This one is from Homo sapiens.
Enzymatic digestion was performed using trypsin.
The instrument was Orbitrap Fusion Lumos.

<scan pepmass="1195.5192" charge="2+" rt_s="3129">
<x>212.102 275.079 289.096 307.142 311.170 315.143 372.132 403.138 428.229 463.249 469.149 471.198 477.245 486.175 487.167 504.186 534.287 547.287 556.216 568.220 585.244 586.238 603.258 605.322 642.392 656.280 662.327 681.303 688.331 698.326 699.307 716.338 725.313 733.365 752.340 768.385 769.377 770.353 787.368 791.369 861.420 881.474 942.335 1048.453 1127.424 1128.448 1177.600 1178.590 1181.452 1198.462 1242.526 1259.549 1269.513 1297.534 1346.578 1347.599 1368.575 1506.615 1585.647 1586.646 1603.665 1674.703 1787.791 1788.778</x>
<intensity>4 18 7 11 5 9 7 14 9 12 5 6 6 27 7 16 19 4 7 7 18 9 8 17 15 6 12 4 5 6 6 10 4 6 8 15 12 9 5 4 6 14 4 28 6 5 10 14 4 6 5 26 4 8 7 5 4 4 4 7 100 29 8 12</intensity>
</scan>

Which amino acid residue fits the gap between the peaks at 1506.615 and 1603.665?
Subtraction gives 97.050, which matches the residue mass of proline (P) (97.053).

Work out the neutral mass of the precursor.
The value is 2389.024 Da, the product of (m/z − 1.00728) and 2.

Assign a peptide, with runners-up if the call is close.
NC(+57.02)QTVLAPC(+57.02)SPNPC(+57.02)ENAAVC(+57.02)K (0.99)

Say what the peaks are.
int. PN = 212.102, b2 = 275.079, int. C(+57.02)Q = 289.096, y2 = 307.142, int. NPC(+57.02) = 372.132, b3 = 403.138, y4 = 477.245, b4-H2O = 486.175, b4 = 504.186, int. PC(+57.02)SPN = 556.216, b5-H2O = 585.244, b5 = 603.258, y6 = 662.327, b6-H2O = 698.326, b6-NH3 = 699.307, b6 = 716.338, b7-NH3 = 770.353, b7 = 787.368, y7 = 791.369, y9 = 1048.453, y11-NH3 = 1242.526, y11 = 1259.549, y12 = 1346.578, y13 = 1506.615, y14-H2O = 1585.647, y14-NH3 = 1586.646, y14 = 1603.665, y15 = 1674.703, y16 = 1787.791

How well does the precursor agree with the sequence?
-1.9 ppm, based on a calculated m/z of 1195.5214.

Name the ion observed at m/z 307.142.
The peak at m/z 307.142 is the ion y2, which here means the last 2 residues (CK), charge 1+.